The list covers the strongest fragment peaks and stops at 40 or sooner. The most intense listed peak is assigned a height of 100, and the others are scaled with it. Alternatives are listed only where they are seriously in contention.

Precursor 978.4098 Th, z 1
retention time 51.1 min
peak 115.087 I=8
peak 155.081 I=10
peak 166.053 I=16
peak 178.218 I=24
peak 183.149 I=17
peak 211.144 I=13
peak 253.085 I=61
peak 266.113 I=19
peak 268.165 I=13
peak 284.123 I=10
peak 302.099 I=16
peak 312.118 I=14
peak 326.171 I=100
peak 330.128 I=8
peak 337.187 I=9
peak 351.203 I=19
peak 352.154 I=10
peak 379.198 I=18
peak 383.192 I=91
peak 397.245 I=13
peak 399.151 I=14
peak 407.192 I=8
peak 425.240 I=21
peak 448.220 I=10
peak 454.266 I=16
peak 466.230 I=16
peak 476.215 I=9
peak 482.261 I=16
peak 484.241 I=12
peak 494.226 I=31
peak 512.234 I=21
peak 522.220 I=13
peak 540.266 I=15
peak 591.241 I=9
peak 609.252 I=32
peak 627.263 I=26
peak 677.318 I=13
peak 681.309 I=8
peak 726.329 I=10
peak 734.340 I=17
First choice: DEGPLDVSM(ox)
Estimated confidence: confident, 99%
Close rivals: none
Modified residues: oxidation on M9 | Calculated mass: 977.4012 Da | Backbone bonds with an ion: 7 of 8 | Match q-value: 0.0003 | Source protein: Coiled-coil domain-containing protein 92 (CCDC92, Q53HC0)
Explained peaks: 166.053 (y1), 253.085 (y2), 266.113 (EGP-H2O internal), 268.165 (GPL internal), 284.123 (EGP internal), 302.099 (b3), 326.171 (PLD internal), 352.154 (y3), 383.192 (GPLD internal), 399.151 (b4), 425.240 (PLDV internal), 484.241 (a5), 494.226 (b5-H2O), 512.234 (b5), 609.252 (b6-H2O), 627.263 (b6), 677.318 (y6), 726.329 (b7), 734.340 (y7)

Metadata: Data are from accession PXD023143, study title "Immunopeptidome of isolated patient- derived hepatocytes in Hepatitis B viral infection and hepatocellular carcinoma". Sample source (organism): Homo sapiens. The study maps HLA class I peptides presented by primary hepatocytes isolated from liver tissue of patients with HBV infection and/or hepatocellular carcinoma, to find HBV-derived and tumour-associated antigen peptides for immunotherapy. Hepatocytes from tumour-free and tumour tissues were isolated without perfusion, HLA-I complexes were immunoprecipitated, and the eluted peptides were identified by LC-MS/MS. Conditions of this sample: extract: HLA-I bound peptides (immunoprecipitation). The workflow contained no protease digestion step. Instrument: Orbitrap Fusion Lumos, HCD.